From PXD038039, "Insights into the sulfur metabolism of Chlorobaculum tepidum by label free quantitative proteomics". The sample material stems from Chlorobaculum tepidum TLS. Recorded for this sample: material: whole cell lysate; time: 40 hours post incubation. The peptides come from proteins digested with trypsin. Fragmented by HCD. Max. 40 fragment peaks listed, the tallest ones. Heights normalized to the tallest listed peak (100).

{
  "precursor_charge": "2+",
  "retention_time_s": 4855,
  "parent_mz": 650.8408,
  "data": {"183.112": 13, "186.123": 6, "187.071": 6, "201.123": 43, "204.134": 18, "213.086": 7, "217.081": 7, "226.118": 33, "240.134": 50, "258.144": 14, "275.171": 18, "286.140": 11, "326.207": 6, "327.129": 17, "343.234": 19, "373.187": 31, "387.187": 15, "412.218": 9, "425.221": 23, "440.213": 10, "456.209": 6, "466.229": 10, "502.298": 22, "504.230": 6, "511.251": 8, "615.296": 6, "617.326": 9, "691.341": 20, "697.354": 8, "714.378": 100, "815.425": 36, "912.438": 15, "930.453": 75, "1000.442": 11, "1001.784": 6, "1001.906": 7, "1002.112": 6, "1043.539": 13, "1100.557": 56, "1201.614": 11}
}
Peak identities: 183.112 -> b2-H2O | 186.123 -> y2-H2O | 201.123 -> b2 | 204.134 -> y2 | 213.086 -> internal PD | 217.081 -> internal DT | 240.134 -> b3-H2O | 258.144 -> b3 | 275.171 -> y3 | 286.140 -> internal GLD | 327.129 -> internal PDN | 387.187 -> internal TGLD | 440.213 -> internal PDNL | 502.298 -> y5 | 511.251 -> internal PDNLA | 617.326 -> y6 | 697.354 -> y7-NH3 | 714.378 -> y7 | 815.425 -> y8 | 912.438 -> y9-H2O | 930.453 -> y9 | 1043.539 -> y10 | 1100.557 -> y11 | 1201.614 -> y12
Best candidate: VTGLDTPDNLAGK - very strong, 99%
Mods: none
Molecular formula: C55H93N15O21
Calculated monoisotopic mass: 1299.6670 Da
Error: +0.0 ppm
Intensity explained: 74%
Backbone bonds with an ion: 10 of 12
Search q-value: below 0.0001
From protein: TPR domain protein (CT1998, Q8KB00)
Residues: 195-207
Order not fixed by the main ion series: N9-L10, G12-K13